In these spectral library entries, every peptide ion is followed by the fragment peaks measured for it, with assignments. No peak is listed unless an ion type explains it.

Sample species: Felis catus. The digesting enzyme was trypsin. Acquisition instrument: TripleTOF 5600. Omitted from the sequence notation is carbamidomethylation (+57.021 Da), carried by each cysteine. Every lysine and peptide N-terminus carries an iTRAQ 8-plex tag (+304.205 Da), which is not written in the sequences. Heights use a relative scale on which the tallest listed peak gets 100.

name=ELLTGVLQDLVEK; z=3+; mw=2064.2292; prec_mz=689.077
357.178 / 50 [internal-LQD]
434.256 / 47 [b1+]
547.338 / 66 [b2+]
580.355 / 93 [y2+]
660.429 / 37 [b3+]
679.429 / 61 [y3+]
800.479 / 39 [b5-H2O+]
818.502 / 76 [b5+]
917.559 / 100 [b6+]
1030.662 / 27 [b7+]
END
How sure: confident